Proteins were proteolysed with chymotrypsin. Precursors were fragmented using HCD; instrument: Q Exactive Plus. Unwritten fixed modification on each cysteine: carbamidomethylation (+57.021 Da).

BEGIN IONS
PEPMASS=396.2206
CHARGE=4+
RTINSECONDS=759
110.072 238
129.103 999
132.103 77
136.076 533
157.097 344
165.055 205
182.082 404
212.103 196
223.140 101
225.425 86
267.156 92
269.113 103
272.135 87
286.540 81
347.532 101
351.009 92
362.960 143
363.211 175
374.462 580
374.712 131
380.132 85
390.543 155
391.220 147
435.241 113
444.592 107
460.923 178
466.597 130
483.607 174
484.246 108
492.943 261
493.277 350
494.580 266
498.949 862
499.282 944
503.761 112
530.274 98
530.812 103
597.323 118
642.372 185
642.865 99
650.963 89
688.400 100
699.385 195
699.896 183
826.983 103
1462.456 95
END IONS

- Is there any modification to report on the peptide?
  No modification to report.

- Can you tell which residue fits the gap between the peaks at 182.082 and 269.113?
  Peak-to-peak difference 87.031; matches serine (S), residue mass 87.032.

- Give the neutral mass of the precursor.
  1580.853 Da, the result of (m/z minus 1.00728) times 4.

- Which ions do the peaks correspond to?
  182.08 (y1+) | 269.11 (y2+) | 484.25 (y4+) | 597.32 (y5+) | 363.21 (y6++) | 435.24 (y8++) | 499.28 (y9++) | 642.37 (y12++) | 699.39 (y13++) | 466.60 (y13+++) | 498.95 (y14+++) | 374.46 (y14++++) | 493.28 (b10++) | 157.10 (a2+) | 212.10 (PN internal) | 136.08 (immonium Y) | 374.71 (y14++++ iso1)

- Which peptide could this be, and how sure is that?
  SPNTGKKSGKIKSSY (0.99)